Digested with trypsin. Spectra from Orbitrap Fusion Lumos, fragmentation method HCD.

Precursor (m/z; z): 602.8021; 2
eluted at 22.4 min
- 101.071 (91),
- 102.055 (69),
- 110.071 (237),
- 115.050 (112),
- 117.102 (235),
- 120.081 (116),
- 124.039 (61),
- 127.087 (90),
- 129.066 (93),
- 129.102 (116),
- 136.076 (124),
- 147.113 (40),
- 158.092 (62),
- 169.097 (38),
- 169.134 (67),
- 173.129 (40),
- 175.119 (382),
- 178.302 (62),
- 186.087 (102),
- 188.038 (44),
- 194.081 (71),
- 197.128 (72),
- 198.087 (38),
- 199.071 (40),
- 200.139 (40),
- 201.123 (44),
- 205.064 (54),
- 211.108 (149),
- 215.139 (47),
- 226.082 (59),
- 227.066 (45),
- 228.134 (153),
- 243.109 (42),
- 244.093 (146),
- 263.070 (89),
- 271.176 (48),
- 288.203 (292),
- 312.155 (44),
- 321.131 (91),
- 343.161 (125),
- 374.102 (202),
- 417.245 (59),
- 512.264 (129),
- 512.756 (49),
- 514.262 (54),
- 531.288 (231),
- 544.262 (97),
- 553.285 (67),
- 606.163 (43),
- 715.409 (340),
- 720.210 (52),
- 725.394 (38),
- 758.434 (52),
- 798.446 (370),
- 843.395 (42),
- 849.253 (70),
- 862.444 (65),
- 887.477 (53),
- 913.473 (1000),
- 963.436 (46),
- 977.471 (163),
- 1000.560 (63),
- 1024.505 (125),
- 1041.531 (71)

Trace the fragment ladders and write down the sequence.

Precursor neutral mass is 1203.590 Da (m/z 602.8021, charge state 2+).

y series | from C-terminus | start H2O + H+ (19.018):
y1 175.119: +156.101 = R
y2 288.203: +113.084 = L/I
y3 417.245: +129.042 = E
y4 531.288: +114.043 = N
y6 715.409: +184.121 = a gap consistent with A + L/I
y7 862.444: +147.035 = M(+15.99)
y8 977.471: +115.027 = D
MH+ exceeds the last y ion by 227.13, corresponding to a gap consistent with A + R, or L/I + N, or Q + V

b series, read from the N-terminus, starting from a proton (1.007):
b2 228.134: +227.127 = a gap consistent with A + R, or L/I + N, or Q + V
b3 343.161: +115.027 = D

Reading, N- to C-terminus: <227.127>DM(+15.99)<184.121>NELR (unresolved stretches are given as masses). L = Leu or Ile.

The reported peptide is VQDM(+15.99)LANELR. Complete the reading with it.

VQ accounts for the 227.127 gap (calc. 227.127).
LA accounts for the 184.121 gap (calc. 184.121).
Its calculated mass is 1203.592 Da, and the precursor gives 1203.590.

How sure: firm
Explained peaks: 101.071 (imm(Q)), 102.055 (imm(E)), 158.092 (y1-NH3), 175.119 (y1), 200.139 (a2), 211.108 (b2-NH3), 228.134 (b2), 271.176 (y2-NH3), 288.203 (y2), 343.161 (b3), 417.245 (y3), 514.262 (y4-NH3), 531.288 (y4), 544.262 (y9-H2O++), 715.409 (y6), 798.446 (y7-CH4SO), 862.444 (y7), 913.473 (y8-CH4SO), 977.471 (y8), 1041.531 (y9-CH4SO)